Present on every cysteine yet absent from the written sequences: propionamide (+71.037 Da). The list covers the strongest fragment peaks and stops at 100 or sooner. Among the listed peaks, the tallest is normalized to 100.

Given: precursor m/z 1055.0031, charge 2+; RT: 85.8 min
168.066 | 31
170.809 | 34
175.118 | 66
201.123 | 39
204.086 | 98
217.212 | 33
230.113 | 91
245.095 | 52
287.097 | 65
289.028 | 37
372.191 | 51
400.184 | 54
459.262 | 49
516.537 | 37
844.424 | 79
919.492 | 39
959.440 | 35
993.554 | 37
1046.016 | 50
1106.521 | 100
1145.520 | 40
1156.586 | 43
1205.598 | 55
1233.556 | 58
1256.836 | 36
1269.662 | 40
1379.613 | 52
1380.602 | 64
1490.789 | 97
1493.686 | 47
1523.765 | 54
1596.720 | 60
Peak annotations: [(175.118, "y1 +R"), (459.262, "y4 +IGN"), (844.424, "y9"), (959.440, "y10 +D"), (1106.521, "y11 +F"), (1205.598, "y12 +V"), (1596.720, "y15 +EDF"), (287.097, "b3 +DGN"), (400.184, "b4 +L"), (1379.613, "b13")]
Peptide call: DGNLIEDFVFDGGVGDIGNR
Chance of being right: 90%
Monoisotopic mass: 2107.9811 Da; Error: +5.0 ppm; Explained intensity: 36%; Bonds covered: 10 of 19; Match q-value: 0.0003; From protein: L-2-hydroxyglutarate dehydrogenase, mitochondrial (L2HGDH, A7MBI3); Organism: Bos taurus; Residues whose order the peaks leave open: D1-N3, E6-F8, V14-D16, I17-N19

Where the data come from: The sample was taken from Bos taurus. Experimental condition: strain: German Holstein; material: kidney cortex and medulla; medium: total mixed ration, 15% crude protein. Digestion of the proteins employed trypsin. Measurements were performed with Q Exactive HF as the instrument.